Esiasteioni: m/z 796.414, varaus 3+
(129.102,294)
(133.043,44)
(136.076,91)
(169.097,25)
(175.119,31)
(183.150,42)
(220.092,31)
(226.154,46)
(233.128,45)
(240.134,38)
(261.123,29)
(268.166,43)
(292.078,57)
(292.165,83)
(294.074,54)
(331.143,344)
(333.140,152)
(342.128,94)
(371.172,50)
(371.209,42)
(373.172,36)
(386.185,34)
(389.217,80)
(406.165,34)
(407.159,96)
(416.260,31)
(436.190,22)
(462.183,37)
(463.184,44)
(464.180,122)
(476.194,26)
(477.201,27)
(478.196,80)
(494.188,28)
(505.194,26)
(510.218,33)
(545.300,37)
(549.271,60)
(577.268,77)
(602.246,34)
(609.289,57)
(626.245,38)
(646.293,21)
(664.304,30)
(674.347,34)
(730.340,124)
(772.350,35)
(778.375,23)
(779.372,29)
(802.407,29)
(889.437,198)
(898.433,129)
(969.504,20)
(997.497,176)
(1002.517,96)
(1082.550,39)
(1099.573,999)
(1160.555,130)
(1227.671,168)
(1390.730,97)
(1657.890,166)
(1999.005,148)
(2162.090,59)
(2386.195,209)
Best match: KPYPEDPAVYKPLSQEELQR
Confidence: confident
PTMs: none
Formula: C108H167N27O34
Calculated mass: 2386.2169 Da
Intensity explained: 61%
Cleavages seen: 14 of 19
Precursor neutral mass: 2386.220 Da
Order not fixed by the main ion series: K1-P2, P4-D6, P7-A8, L18-Q19
Peak identities:
imm(Y): 136.076
int(PA): 169.097
y1: 175.119
b2: 226.154
int(PY-28): 233.128
int(PY): 261.123
int(PAV): 268.166
int(YK): 292.165
int(PED): 342.128
b3-18: 371.209
b3: 389.217
y3: 416.260
int(YPED): 505.194
int(PEDPA): 510.218
y4: 545.300
int(PYPED): 602.246
int(PEDPAV): 609.289
y5: 674.347
b6: 730.340
y6: 802.407
y7: 889.437
b8: 898.433
a9: 969.504
b9: 997.497
y8: 1002.517
y9-17: 1082.550
y9: 1099.573
b10: 1160.555
y10: 1227.671
y11: 1390.730
y14: 1657.890
y17: 1999.005
y18: 2162.090

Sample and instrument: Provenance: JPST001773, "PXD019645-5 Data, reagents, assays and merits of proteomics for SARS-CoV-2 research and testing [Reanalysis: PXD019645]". For digestion, trypsin was used. Which instrument? Orbitrap Fusion Lumos.